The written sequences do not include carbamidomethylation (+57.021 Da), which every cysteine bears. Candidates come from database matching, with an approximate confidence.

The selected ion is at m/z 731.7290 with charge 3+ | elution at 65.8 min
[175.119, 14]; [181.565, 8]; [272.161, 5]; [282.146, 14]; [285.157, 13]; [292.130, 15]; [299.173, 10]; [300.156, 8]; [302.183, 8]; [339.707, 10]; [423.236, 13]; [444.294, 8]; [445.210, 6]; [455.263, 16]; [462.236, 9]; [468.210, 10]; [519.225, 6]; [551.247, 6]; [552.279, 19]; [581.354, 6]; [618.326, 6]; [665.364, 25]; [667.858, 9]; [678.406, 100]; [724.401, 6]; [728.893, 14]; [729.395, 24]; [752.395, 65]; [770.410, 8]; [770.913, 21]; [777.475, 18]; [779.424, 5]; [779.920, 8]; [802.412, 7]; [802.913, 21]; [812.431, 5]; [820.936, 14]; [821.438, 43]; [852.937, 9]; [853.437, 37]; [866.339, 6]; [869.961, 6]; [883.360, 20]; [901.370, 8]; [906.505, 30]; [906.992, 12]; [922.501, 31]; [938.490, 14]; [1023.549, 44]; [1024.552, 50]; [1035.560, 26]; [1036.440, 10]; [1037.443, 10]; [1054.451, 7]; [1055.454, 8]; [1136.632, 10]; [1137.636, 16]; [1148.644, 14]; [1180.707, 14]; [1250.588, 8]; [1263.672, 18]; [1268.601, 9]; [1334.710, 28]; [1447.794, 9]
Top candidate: GVQK[Acetyl]YQIADLEEVPHGIVR [99%]
Modified residues: acetylation on K4 | Formula: C98H157N27O30 | Calculated mass: 2192.1590 Da | Precursor error: +2.8 ppm | Share of listed intensity explained: 32% | Protein match: Nicotinamide/nicotinic acid mononucleotide adenylyltransferase 1 (NMA1, Q06178) | Order not shown by the fragments: G1-Q3, G16-V18
Annotation:
[175.119, 14] y1; [181.565, 8] unknown; [272.161, 5] unknown; [282.146, 14] unknown; [285.157, 13] b3; [292.130, 15] unknown; [299.173, 10] unknown; [300.156, 8] int. IAD; [302.183, 8] unknown; [339.707, 10] y6^2+; [423.236, 13] unknown; [444.294, 8] y4; [445.210, 6] unknown; [455.263, 16] b4; [462.236, 9] int. QK[Acetyl]Y; [468.210, 10] unknown; [519.225, 6] unknown; [551.247, 6] unknown; [552.279, 19] unknown; [581.354, 6] y5; [618.326, 6] b5; [665.364, 25] unknown; [667.858, 9] y12^2+; [678.406, 100] y6; [724.401, 6] y13^2+; [728.893, 14] unknown; [729.395, 24] unknown; [752.395, 65] unknown; [770.410, 8] unknown; [770.913, 21] unknown; [777.475, 18] y7; [779.424, 5] y14-18^2+; [779.920, 8] y14-17^2+; [802.412, 7] unknown; [802.913, 21] unknown; [812.431, 5] unknown; [820.936, 14] unknown; [821.438, 43] unknown; [852.937, 9] unknown; [853.437, 37] unknown; [866.339, 6] unknown; [869.961, 6] y15^2+; [883.360, 20] unknown; [901.370, 8] unknown; [906.505, 30] unknown; [906.992, 12] unknown; [922.501, 31] unknown; [938.490, 14] unknown; [1023.549, 44] unknown; [1024.552, 50] unknown; [1035.560, 26] y9; [1036.440, 10] unknown; [1037.443, 10] unknown; [1054.451, 7] unknown; [1055.454, 8] unknown; [1136.632, 10] unknown; [1137.636, 16] unknown; [1148.644, 14] y10; [1180.707, 14] unknown; [1250.588, 8] unknown; [1263.672, 18] y11; [1268.601, 9] unknown; [1334.710, 28] y12; [1447.794, 9] y13

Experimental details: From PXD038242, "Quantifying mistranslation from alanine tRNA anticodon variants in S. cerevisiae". Sample origin: Saccharomyces cerevisiae. The sample: material: cells; medium: medium lacking leucine and uracil. The protease used was trypsin. Mass spectrometer: Orbitrap Eclipse. Fragmentation method: HCD.